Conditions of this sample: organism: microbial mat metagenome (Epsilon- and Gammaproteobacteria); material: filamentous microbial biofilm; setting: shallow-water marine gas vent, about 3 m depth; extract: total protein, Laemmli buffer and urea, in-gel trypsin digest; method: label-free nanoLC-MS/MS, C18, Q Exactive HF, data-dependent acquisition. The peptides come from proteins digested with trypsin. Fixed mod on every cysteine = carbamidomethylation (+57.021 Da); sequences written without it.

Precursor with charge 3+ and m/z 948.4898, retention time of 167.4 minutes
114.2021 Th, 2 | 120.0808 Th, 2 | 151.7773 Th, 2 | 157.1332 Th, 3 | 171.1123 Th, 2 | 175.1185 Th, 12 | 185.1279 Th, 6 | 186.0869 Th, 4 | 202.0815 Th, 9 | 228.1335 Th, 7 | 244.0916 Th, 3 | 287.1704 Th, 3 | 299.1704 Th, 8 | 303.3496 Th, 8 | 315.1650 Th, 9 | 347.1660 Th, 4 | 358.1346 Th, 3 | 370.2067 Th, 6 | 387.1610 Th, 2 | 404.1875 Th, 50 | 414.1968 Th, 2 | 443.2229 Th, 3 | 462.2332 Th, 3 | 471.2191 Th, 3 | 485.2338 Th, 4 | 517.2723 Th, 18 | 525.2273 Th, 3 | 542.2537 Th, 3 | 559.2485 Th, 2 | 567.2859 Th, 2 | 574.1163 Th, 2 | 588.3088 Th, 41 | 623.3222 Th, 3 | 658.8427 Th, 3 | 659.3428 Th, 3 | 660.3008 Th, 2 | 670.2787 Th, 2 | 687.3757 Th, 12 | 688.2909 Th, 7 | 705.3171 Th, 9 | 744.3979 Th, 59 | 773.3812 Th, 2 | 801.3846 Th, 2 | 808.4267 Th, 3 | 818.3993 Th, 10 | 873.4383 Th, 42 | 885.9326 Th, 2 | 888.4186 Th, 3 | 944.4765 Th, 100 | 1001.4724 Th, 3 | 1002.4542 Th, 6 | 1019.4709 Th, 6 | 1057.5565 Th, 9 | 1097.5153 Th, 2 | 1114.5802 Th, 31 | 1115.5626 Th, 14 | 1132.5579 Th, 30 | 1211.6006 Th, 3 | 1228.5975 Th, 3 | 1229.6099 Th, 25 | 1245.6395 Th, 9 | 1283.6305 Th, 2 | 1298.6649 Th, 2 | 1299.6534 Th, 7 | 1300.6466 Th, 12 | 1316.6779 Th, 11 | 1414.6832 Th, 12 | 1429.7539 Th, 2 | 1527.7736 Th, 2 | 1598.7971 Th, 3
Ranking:
1) SGGLFNELSNIIAINADGIAEGVAIGGDR (confidence 99%)
Mods: none; Calculated mass: 2842.4461 Da; Share of listed intensity explained: 89%; Cleavages seen: 23 of 28; Precursor neutral mass: 2842.448 Da; Order taken from the database: S1-G3, N6-E7, S9-N10, G27-D28
Fragment matches:
944.4765 y10
744.3979 y8
404.1875 y4
873.4383 y9
588.3088 y6
1114.5802 y12
1132.5579 b11
1229.6099 y13
517.2723 y5
1414.6832 y15
175.1185 y1
687.3757 y7
1300.6466 y14
1316.6779 b13
818.3993 b8
1245.6395 b12
705.3171 b7
202.0815 b3
1057.5565 y11
315.1650 b4
299.1704 internal-AIN
1299.6534 b13-NH3
228.1335 internal-NI
688.2909 b7-NH3
1019.4709 b10
370.2067 internal-AINA
1002.4542 b10-NH3
185.1279 internal-IA
186.0869 internal-NA
347.1660 y3
1001.4724 b10-H2O
244.0916 internal-NE
1598.7971 y17
462.2332 b5
358.1346 internal-NADG
287.1704 a4
1211.6006 y13-H2O
157.1332 internal-IA-CO
120.0808 immonium F
1429.7539 b14
171.1123 internal-GL
1527.7736 y16
559.2485 b6-NH3
414.1968 internal-INAD
1298.6649 b13-H2O
387.1610 y4-NH3